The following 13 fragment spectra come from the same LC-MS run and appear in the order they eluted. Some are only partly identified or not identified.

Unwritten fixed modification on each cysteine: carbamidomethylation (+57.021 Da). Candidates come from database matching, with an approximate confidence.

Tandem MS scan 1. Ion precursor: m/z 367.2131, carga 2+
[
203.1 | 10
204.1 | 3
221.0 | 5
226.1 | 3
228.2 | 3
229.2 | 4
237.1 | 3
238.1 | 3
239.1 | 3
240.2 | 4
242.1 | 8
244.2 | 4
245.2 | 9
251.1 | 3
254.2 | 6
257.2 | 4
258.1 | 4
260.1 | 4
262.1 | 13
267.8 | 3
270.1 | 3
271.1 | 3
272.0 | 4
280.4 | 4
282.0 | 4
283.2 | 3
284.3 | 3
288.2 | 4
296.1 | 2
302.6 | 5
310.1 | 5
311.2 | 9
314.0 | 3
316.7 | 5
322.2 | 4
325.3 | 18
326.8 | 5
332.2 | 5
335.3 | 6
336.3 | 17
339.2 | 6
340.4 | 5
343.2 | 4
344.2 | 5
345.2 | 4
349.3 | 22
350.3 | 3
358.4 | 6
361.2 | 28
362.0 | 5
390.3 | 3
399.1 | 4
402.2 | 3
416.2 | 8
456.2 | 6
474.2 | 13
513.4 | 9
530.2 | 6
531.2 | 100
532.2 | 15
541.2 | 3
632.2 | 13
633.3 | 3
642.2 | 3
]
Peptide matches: {"TTGIVSR": 0.80, "something unlisted": 0.20}
What each peak is: 262.1 (y2+) | 361.2 (y3+) | 474.2 (y4+) | 531.2 (y5+) | 632.2 (y6+) | 203.1 (b2+) | 260.1 (b3+) | 344.2 (y3-NH3+) | 242.1 (b3-H2O+) | 541.2 (b6-H2O+) | 532.2 (y5+ 13C) | 633.3 (y6+ 13C)

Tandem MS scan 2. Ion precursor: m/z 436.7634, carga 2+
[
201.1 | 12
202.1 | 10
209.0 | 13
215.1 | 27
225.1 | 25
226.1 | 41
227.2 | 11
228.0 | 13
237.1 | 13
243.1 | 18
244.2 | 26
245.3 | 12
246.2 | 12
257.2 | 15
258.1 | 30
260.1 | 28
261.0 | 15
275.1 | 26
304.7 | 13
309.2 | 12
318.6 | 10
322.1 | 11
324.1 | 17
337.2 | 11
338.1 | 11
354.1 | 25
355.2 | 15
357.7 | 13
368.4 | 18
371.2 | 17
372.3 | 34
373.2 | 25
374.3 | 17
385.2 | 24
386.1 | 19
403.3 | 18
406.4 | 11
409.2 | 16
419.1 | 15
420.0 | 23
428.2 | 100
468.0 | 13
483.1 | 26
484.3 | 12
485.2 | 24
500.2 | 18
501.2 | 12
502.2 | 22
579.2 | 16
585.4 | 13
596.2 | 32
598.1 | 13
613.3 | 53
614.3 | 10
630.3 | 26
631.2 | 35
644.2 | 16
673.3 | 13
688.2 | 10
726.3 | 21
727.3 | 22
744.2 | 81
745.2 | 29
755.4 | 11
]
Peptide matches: {"KNEQLLK": 0.90}
Modified residues: none; Order not shown by the fragments: E3-Q4
What each peak is: 260.1 (y2+) | 373.2 (y3+) | 630.3 (y5+) | 744.2 (y6+) | 243.1 (b2+) | 500.2 (b4+) | 613.3 (b5+) | 726.3 (b6+) | 225.1 (b2-H2O+) | 226.1 (b2-NH3+) | 354.1 (b3-H2O+) | 596.2 (b5-NH3+) | 215.1 (a2+) | 614.3 (b5+ 13C) | 745.2 (y6+ 13C)

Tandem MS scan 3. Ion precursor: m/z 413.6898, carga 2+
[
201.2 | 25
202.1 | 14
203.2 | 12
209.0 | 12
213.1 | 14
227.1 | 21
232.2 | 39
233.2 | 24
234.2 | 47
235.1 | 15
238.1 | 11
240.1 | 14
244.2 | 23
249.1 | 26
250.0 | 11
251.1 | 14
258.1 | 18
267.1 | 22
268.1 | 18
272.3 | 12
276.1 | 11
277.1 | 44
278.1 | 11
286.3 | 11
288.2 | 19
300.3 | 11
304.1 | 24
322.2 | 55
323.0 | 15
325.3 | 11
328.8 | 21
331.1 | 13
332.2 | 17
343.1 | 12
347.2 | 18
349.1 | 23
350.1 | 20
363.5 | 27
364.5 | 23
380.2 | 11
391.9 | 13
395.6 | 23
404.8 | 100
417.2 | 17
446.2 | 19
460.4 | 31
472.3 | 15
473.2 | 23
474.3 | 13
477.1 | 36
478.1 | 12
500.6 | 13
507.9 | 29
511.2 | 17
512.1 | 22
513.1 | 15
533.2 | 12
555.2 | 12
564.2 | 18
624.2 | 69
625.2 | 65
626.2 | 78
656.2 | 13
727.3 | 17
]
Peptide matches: no reliable match

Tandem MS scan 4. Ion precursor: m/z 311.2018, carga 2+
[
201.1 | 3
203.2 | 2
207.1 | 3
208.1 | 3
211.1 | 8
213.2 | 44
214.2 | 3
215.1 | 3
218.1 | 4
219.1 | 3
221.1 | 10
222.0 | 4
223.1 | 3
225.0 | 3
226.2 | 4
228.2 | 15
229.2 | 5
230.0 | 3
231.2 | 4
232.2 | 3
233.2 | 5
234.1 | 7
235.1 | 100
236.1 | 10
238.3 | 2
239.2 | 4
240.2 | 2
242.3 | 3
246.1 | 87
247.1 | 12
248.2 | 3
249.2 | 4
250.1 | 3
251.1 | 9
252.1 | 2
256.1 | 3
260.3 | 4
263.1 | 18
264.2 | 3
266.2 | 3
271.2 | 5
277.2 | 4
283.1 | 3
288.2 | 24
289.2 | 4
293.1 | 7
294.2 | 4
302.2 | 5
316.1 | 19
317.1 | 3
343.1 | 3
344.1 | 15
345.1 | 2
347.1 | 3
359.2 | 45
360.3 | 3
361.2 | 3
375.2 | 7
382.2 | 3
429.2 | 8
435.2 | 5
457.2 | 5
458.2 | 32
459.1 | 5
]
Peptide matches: no peptide assigned

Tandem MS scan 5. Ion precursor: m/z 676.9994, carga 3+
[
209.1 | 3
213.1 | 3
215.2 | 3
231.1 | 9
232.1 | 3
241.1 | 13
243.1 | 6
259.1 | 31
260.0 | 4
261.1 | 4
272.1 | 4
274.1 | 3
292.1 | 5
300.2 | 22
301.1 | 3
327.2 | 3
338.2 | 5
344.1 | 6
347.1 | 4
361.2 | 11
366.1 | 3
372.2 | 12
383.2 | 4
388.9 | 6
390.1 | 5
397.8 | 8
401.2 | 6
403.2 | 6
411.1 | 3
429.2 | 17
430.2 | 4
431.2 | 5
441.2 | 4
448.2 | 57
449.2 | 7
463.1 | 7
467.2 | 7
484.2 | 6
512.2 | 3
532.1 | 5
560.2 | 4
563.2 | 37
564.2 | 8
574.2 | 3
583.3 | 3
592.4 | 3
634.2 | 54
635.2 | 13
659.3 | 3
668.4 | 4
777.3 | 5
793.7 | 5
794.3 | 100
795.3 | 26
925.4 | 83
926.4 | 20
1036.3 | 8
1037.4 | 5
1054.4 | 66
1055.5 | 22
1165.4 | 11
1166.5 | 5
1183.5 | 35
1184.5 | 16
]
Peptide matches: unidentified

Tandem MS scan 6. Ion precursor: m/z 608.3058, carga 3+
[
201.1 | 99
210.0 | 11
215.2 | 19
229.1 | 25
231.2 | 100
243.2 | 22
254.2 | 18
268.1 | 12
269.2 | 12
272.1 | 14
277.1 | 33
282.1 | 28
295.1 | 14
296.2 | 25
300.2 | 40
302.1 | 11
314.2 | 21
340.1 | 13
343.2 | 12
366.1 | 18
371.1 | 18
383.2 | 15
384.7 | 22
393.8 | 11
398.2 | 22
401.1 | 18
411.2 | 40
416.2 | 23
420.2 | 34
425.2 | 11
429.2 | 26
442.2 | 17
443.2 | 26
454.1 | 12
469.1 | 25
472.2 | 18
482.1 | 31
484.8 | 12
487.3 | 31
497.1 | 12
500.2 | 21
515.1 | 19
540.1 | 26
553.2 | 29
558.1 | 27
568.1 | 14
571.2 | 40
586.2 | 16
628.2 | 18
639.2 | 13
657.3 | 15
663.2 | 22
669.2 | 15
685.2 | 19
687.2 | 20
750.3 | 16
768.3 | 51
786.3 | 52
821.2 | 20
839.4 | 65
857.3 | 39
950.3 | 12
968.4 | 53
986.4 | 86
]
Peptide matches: no reliable match

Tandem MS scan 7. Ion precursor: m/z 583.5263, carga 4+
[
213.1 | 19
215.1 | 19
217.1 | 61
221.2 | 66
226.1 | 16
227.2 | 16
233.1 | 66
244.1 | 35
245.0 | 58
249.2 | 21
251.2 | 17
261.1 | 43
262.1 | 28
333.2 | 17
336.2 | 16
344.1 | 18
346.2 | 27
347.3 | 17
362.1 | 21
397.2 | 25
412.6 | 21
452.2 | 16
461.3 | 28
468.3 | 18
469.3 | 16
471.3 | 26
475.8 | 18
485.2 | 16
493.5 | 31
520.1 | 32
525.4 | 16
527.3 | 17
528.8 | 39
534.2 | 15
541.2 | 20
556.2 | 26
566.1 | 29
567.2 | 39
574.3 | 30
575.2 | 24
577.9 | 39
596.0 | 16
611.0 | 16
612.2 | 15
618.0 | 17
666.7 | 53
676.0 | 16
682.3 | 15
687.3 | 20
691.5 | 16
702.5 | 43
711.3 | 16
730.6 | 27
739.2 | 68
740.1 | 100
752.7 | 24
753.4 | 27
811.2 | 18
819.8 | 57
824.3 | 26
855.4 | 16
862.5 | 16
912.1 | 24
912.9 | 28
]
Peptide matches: {"METFNACPFSHFASHGLHLK": 0.98}
Modified residues: only the fixed ones; Order not shown by the fragments: M1-E2, F4-A6, P8-F12, A13-H15, G16-L17, H18-K20
What each peak is: 397.2 (y3+) | 567.2 (y5+) | 862.5 (y8+) | 739.2 (y13++) | 493.5 (y13+++) | 819.8 (y14++) | 261.1 (b2+) | 362.1 (b3+) | 344.1 (b3-H2O+) | 233.1 (a2+)

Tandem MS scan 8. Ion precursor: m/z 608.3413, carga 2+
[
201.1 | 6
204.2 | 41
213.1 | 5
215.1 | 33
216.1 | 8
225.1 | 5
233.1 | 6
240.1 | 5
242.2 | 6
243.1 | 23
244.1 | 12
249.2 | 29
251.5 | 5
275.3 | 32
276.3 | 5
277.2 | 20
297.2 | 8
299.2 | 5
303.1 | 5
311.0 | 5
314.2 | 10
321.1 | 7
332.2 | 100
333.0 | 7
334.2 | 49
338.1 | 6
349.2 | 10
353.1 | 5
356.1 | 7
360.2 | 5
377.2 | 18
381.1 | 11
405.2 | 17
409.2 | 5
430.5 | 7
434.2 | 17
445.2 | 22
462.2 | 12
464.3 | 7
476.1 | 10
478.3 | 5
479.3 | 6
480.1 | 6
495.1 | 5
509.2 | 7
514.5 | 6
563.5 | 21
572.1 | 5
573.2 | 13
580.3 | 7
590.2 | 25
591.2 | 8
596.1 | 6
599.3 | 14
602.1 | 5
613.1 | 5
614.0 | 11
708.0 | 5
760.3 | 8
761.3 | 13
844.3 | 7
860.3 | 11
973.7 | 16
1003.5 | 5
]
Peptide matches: no reliable match

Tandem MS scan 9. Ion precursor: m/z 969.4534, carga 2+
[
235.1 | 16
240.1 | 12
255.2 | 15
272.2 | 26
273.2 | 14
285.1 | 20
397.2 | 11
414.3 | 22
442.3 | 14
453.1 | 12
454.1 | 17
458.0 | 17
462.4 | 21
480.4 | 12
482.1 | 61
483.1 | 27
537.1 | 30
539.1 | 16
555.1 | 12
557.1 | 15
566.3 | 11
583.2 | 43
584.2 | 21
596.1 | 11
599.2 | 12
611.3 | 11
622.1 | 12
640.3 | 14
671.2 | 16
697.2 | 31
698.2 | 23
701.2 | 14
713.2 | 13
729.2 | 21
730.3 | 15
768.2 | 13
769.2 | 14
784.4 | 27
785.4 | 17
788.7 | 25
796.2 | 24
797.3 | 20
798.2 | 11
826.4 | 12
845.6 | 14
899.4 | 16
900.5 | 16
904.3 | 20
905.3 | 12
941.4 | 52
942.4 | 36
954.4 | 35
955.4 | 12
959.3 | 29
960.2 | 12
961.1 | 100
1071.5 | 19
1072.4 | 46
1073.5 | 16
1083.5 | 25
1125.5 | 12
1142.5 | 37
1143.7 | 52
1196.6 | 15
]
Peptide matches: no reliable match

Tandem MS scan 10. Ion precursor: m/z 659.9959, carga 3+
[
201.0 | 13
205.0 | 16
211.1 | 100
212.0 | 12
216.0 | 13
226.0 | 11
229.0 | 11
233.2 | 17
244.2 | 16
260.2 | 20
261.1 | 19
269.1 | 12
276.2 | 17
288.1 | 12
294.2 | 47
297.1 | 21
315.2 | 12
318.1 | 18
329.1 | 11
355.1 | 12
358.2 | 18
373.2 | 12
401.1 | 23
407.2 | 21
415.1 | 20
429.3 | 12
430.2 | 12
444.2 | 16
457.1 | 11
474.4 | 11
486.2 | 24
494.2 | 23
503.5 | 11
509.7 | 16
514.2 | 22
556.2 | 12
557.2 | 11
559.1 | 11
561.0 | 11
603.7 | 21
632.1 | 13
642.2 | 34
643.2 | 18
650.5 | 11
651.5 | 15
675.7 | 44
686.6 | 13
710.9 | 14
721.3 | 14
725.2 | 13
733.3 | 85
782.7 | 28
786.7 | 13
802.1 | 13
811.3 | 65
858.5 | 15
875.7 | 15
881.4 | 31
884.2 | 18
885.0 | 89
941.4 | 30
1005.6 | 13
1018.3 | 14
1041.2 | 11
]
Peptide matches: no confident match

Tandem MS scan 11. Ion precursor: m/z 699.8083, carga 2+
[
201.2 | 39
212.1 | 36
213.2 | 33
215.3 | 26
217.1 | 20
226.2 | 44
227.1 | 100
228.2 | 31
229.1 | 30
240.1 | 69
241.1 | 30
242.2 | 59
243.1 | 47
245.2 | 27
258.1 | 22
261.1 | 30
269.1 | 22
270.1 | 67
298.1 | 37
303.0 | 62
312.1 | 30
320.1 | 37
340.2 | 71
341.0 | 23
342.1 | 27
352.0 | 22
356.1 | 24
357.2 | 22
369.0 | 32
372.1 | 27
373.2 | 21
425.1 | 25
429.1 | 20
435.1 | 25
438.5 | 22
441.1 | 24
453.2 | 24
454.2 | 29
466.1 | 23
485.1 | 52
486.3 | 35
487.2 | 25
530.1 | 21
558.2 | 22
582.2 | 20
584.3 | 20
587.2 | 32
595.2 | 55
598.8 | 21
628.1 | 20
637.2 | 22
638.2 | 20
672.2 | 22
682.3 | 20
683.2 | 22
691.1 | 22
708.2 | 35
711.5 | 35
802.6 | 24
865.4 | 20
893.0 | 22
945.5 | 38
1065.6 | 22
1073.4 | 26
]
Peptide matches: none found

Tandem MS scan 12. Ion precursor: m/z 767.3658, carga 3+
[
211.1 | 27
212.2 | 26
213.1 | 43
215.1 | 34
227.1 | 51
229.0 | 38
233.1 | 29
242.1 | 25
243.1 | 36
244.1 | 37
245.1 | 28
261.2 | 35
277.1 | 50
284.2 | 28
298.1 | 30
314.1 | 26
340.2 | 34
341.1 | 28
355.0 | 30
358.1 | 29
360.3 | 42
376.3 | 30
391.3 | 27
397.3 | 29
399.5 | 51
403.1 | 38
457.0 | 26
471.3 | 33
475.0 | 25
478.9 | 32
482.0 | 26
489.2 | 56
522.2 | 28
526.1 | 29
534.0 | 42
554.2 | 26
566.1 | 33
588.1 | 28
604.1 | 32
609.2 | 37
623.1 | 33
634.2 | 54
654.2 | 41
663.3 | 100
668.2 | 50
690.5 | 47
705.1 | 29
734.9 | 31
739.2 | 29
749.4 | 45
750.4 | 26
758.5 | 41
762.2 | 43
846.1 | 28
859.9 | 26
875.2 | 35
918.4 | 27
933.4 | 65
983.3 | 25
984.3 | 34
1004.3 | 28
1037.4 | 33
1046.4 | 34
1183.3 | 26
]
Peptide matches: unidentified

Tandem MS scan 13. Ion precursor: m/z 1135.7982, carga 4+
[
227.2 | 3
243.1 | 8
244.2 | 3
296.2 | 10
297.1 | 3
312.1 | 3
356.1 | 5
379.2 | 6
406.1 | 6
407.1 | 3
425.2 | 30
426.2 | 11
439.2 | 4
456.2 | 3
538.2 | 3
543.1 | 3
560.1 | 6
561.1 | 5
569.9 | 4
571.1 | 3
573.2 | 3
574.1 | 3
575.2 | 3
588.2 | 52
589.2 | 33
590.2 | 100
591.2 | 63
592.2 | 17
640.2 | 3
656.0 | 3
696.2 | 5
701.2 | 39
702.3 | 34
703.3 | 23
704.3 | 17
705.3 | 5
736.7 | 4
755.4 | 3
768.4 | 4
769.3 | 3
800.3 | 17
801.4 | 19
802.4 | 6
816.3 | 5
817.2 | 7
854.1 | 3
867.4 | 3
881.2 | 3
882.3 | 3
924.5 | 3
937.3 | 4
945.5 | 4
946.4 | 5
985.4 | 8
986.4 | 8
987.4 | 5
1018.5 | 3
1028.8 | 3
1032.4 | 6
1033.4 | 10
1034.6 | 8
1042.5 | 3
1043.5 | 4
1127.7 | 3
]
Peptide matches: none found

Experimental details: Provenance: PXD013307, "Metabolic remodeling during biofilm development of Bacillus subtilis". Sampled organism(s): Bacillus subtilis subsp. subtilis NCIB 3610 = ATCC 6051 = DSM 10. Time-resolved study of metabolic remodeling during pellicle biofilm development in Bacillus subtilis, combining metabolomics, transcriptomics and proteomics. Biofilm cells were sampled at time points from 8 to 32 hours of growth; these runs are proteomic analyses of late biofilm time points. Experimental condition: strain: NCIB 3610; material: pellicle biofilm cells; time: 32 h. Protein cleavage by trypsin. The data were collected using HCD fragmentation. Fragment masses are of low resolution, good to about 0.5 m/z.